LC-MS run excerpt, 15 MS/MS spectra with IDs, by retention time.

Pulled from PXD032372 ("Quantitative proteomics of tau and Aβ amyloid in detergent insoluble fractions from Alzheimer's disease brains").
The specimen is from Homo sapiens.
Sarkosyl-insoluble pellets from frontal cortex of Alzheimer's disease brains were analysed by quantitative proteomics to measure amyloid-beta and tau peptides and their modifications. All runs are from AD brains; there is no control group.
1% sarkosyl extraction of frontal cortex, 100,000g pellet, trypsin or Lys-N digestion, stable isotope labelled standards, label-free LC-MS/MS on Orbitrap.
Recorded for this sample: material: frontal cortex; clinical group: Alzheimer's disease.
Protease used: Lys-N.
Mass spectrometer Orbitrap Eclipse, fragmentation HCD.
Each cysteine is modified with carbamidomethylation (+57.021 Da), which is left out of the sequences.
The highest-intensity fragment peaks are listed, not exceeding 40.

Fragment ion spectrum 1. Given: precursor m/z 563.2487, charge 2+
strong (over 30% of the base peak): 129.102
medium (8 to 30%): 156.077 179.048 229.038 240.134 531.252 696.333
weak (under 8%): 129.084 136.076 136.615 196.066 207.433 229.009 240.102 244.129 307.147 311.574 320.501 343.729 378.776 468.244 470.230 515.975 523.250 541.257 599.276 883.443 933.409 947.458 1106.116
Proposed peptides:
- KDGLEM(+15.99)EKC (strong, 90%)
Observed mass: 1124.483 Da
Explained peaks:
* 179.048 = y1
* 244.129 = b2
* 307.147 = y2
* 531.252 = parent-64(2+)
* 947.458 = b8

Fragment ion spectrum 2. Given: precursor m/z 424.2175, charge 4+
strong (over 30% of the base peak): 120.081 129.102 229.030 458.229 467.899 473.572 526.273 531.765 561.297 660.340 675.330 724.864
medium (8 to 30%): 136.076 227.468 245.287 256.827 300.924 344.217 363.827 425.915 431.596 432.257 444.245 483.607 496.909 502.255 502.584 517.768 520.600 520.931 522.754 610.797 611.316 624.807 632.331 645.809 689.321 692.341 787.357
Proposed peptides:
- KEAETRAEFAERSVA (strong, 90%)
Observed mass: 1692.841 Da
Explained peaks:
* 120.081 = F immonium
* 432.257 = y4
* 458.229 = b4
* 473.572 = b12(3+)
* 502.584 = b13(3+)
* 531.765 = b9(2+)
* 561.297 = y5
* 632.331 = y6

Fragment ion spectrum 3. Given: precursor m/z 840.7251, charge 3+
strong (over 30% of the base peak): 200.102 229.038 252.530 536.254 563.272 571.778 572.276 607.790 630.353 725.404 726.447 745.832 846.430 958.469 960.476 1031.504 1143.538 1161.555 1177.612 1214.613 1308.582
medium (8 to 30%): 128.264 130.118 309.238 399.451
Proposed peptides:
- KEEREAEAQAAM(+15.99)EANSEGSLTRP (strong, 90%)
Observed mass: 2519.153 Da
Explained peaks:
* 200.102 = AQ internal
* 536.254 = b9(2+)
* 563.272 = b10-17(2+)
* 571.778 = b10(2+)
* 572.276 = y11-17(2+)
* 630.353 = y6
* 846.430 = y8
* 960.476 = y9
* 1031.504 = y10
* 1143.538 = y11-17

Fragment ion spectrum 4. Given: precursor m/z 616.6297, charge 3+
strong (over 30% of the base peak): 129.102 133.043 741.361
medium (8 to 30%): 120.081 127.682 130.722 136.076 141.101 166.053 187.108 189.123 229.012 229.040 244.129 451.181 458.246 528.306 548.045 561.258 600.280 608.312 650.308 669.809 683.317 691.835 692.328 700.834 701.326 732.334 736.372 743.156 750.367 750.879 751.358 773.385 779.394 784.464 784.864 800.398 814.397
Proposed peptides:
- KDEQGPIRCNTTVCLG (strong, 90%)
Observed mass: 1846.867 Da
Explained peaks:
* 133.043 = C(cam) immonium
* 189.123 = y2
* 244.129 = b2
* 650.308 = y6
* 691.835 = b12-18(2+)
* 692.328 = b12-17(2+)
* 700.834 = b12(2+)
* 741.361 = b13-18(2+)
* 750.367 = b13(2+)
* 751.358 = b7-17

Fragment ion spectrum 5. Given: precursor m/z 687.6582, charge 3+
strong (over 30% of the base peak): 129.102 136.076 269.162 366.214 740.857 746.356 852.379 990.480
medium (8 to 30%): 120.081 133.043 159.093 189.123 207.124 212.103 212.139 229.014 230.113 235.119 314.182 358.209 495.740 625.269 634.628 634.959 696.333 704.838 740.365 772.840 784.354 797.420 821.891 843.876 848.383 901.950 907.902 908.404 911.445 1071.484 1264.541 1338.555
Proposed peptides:
- KTQPNLDNCPFHDQPHL (very strong, 99%)
Observed mass: 2059.953 Da
Explained peaks:
* 120.081 = F immonium
* 133.043 = C(cam) immonium
* 207.124 = PH-28 internal
* 212.103 = PN internal
* 212.139 = b2-18
* 230.113 = TQ internal
* 235.119 = PH internal
* 269.162 = y2
* 358.209 = b3
* 366.214 = y3
* 495.740 = y8(2+)
* 625.269 = PFHDQ internal
* 746.356 = y6
* 784.354 = b13(2+)
* 797.420 = b7
* 843.876 = y14-17(2+)
* 848.383 = b14(2+)
* 852.379 = y14(2+)
* 907.902 = y15-17(2+)
* 908.404 = y15-17(2+) 13C
* 911.445 = b8
* 990.480 = y8
* 1071.484 = b9
* 1264.541 = y10

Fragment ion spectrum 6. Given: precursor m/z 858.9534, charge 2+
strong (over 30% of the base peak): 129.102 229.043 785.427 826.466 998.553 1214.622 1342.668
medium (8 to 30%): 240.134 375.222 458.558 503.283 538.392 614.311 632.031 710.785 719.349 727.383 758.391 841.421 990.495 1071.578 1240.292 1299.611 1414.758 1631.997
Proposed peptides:
- KSSPVDLVTATDQKVE (very strong, 99%)
Observed mass: 1715.892 Da
Explained peaks:
* 375.222 = y3
* 503.283 = y4
* 614.311 = b6
* 719.349 = y6
* 727.383 = b14-17(2+)
* 785.427 = b15(2+)
* 826.466 = b8
* 990.495 = y9
* 998.553 = b10
* 1214.622 = b12
* 1342.668 = b13
* 1414.758 = y13

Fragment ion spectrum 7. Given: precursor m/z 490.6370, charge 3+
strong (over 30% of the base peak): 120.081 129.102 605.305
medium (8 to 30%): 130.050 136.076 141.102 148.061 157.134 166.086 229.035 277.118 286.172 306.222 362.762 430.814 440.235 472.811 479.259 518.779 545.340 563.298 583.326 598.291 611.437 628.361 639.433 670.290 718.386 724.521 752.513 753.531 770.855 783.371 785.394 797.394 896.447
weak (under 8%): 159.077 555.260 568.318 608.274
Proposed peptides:
- KRVVGVLLGSWQK (strong, 90%)
Observed mass: 1468.889 Da
Explained peaks:
* 129.102 = y1-18
* 605.305 = y5
* 611.437 = a6
* 639.433 = b6
* 718.386 = y6
* 724.521 = a7
* 752.513 = b7

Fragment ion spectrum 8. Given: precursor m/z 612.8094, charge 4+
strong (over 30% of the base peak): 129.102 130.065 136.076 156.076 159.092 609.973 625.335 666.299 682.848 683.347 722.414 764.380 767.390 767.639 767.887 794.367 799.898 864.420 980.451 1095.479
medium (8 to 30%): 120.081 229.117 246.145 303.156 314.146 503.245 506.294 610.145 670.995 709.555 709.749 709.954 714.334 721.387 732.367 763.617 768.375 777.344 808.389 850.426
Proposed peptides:
- KYTISQEAYDQRQDTVRSFL (strong, 90%)
Observed mass: 2447.208 Da
Explained peaks:
* 120.081 = F immonium
* 136.076 = Y immonium
* 506.294 = b4
* 625.335 = y10(2+)
* 682.848 = y11(2+)
* 683.347 = y11(2+) 13C
* 721.387 = b6
* 722.414 = y6
* 764.380 = y12(2+)
* 799.898 = y13(2+)
* 850.426 = b7
* 864.420 = y14(2+)

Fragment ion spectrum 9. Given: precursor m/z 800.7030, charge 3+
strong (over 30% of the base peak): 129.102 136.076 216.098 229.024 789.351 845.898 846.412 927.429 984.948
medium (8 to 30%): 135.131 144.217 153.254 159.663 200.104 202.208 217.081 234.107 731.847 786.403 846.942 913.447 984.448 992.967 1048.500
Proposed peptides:
- KSTQAGDDLMRCVDLYNQAQS (strong, 90%)
Observed mass: 2399.087 Da
Explained peaks:
* 136.076 = Y immonium
* 200.104 = QA internal
* 216.098 = y2-18
* 217.081 = y2-17
* 234.107 = y2
* 731.847 = b13(2+)
* 789.351 = b14(2+)
* 845.898 = b15(2+)
* 927.429 = b16(2+)
* 984.448 = b17(2+)
* 984.948 = b17(2+) 13C
* 1048.500 = b18(2+)

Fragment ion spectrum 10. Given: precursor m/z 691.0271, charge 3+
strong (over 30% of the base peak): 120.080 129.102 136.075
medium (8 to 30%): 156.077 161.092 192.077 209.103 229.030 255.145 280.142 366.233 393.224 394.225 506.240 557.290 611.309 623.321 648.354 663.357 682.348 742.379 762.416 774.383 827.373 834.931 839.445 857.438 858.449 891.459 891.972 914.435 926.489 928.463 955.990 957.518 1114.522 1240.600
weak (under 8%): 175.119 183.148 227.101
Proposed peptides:
- KVDQLSGEQEVLRGELEAA (strong, 90%)
Observed mass: 2070.059 Da
Explained peaks:
* 161.092 = y2
* 834.931 = b15(2+)
* 857.438 = b8
* 891.459 = b16(2+)
* 955.990 = b17(2+)
* 957.518 = y9
* 1114.522 = b10

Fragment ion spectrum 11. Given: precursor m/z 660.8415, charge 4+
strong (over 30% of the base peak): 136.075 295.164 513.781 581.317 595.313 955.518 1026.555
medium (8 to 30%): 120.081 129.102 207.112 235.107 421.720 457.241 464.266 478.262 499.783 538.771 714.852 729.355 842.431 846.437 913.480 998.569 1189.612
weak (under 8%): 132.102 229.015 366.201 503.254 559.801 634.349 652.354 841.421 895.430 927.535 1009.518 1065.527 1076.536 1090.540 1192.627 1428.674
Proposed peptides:
- KAVTFSPDLGPVPHEGLGEYNRAVS (strong, 90%)
Observed mass: 2639.337 Da
Explained peaks:
* 120.081 = F immonium
* 136.075 = Y immonium
* 366.201 = b7(2+)
* 634.349 = b6
* 714.852 = y13(2+)
* 841.421 = y16(2+)
* 846.437 = b8
* 895.430 = y8
* 1065.527 = y10
* 1428.674 = y13
Likely co-fragmented peptide: KEERADLIAYL (2+), giving y1 132.102, y2 295.164, b6 729.355, b7 842.431, b8 955.518, b9 1026.555, b10 1189.612

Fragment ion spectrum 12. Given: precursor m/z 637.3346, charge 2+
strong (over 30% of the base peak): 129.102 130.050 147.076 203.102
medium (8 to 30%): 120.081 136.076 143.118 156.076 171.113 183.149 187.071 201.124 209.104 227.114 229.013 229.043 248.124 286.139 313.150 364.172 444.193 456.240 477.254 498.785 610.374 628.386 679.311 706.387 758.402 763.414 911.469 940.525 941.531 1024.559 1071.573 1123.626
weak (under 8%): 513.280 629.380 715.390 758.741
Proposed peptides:
- KLWTVPTNMPS (strong, 90%)
Observed mass: 1272.655 Da
Explained peaks:
* 203.102 = y2
* 313.150 = PTN internal
* 444.193 = PTNM internal
* 610.374 = b5-18
* 628.386 = b5
* 940.525 = b8
* 941.531 = b8 13C
* 1071.573 = b9

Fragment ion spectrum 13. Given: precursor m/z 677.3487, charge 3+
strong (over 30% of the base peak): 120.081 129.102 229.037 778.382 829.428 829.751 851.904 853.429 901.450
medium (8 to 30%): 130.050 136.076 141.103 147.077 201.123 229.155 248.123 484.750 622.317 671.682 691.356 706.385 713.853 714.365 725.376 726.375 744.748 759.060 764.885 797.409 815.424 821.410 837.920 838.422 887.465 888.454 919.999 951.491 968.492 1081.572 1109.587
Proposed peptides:
- KSGGRTEHPFTVEEFVLP (strong, 90%)
Observed mass: 2029.024 Da
Explained peaks:
* 120.081 = F immonium
* 229.155 = y2
* 671.682 = parent-17(3+)
* 713.853 = b13(2+)
* 778.382 = b14(2+)
* 851.904 = b15(2+)
* 853.429 = b8
* 901.450 = b16(2+)
* 951.491 = y17(2+)

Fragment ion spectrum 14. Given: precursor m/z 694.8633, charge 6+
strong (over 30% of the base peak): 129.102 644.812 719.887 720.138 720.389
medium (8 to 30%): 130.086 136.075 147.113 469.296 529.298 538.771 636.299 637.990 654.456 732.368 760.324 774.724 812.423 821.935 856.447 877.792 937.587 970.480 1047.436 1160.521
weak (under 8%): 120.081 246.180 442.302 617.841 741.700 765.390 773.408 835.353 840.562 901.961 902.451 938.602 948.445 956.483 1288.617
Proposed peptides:
- KLTADFREDPDPRKVNLGVGAYRTDDCHPWVLPVVK (strong, 90%)
Observed mass: 4163.136 Da
Explained peaks:
* 120.081 = F immonium
* 129.102 = y1-18
* 130.086 = y1-17
* 136.075 = Y immonium
* 147.113 = y1
* 246.180 = y2
* 442.302 = y4
* 469.296 = y8(2+)
* 529.298 = b5
* 538.771 = b9(2+)
* 617.841 = y10(2+)
* 636.299 = b11-17(2+)
* 644.812 = b11(2+)
* 654.456 = y6
* 937.587 = y8
* 1288.617 = b11

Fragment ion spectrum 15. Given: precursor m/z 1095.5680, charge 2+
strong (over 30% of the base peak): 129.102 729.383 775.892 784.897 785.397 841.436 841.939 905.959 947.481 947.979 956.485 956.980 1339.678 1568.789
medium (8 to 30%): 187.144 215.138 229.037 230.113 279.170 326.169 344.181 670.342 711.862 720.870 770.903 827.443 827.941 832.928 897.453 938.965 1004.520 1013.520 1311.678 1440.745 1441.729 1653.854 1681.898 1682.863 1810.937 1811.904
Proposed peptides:
- KEVFTRFCTGLTQIETLF (strong, 90%)
Observed mass: 2189.121 Da
Explained peaks:
* 187.144 = LT-28 internal
* 215.138 = LT internal
* 230.113 = TQ internal
* 279.170 = y2
* 326.169 = IET-18 internal
* 344.181 = IET internal
* 670.342 = b11(2+)
* 711.862 = b12-18(2+)
* 720.870 = b12(2+)
* 775.892 = b13-18(2+)
* 784.897 = b13(2+)
* 785.397 = b13(2+) 13C
* 832.928 = b14-17(2+)
* 841.436 = b14(2+)
* 841.939 = b14(2+) 13C
* 897.453 = b15-17(2+)
* 905.959 = b15(2+)
* 947.481 = b16-18(2+)
* 947.979 = b16-17(2+)
* 956.485 = b16(2+)
* 956.980 = b16(2+) 13C
* 1004.520 = y9-17
* 1339.678 = b11
* 1440.745 = b12
* 1568.789 = b13
* 1681.898 = b14
* 1810.937 = b15